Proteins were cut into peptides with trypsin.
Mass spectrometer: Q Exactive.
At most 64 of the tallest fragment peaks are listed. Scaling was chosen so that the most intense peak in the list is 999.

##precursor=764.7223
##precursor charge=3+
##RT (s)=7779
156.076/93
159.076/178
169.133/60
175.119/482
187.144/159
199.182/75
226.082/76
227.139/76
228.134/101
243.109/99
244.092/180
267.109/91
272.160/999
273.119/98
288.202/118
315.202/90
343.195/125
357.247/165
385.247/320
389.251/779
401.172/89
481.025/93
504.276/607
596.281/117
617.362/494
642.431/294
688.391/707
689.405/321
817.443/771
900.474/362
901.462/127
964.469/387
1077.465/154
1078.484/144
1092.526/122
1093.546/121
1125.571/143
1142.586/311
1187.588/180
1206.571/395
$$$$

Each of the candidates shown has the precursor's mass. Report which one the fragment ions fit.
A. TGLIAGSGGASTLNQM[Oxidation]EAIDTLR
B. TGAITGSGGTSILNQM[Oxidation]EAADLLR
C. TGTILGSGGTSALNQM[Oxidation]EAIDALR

Selected: A, TGLIAGSGGASTLNQM[Oxidation]EAIDTLR.

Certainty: secure
Labelled peaks: y1 (175.119), y2 (288.202), y3 (389.251), y4 (504.276), y5 (617.362), y6 (688.391), y7 (817.443), y8 (964.469), y9 (1092.526), y10 (1206.571), b2 (159.076), b3 (272.160), b4 (385.247), y8-CH4SO (900.474), a4 (357.247), internal LN (228.134), internal NQ (243.109), internal AGSG (273.119)